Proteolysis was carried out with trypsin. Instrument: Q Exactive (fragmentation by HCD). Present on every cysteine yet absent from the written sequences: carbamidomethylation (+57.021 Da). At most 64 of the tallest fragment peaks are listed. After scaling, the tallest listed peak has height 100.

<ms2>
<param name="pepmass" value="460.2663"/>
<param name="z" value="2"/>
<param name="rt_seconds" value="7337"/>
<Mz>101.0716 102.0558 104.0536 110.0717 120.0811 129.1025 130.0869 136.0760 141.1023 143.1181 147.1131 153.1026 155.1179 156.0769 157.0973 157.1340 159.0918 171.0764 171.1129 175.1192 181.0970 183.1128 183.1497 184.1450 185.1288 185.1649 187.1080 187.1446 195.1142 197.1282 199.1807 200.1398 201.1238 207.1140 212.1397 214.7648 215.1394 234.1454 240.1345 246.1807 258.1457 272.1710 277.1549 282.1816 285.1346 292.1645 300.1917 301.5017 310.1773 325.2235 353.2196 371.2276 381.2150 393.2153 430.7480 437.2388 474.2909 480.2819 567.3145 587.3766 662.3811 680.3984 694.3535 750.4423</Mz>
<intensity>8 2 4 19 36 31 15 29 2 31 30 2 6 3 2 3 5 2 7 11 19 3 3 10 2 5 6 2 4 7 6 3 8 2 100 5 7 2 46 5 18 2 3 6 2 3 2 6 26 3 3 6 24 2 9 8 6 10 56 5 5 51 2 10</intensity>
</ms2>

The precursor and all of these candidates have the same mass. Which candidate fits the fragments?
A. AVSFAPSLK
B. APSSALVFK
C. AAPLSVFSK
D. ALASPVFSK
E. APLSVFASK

Select C (AAPLSVFSK).

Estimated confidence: almost certain
Labelled peaks:
a3+	212.1397
y5+	567.3145
y6+	680.3984
b3+	240.1345
imm F	120.0811
y1-H2O+	129.1025
y1+	147.1131
y3+	381.2150
y1-NH3+	130.0869
y4+	480.2819
internal LS	201.1238
internal SV	187.1080
internal APL	282.1816
b4+	353.2196
a4+	325.2235
internal LS-H2O	183.1128
internal LSV	300.1917
y2+	234.1454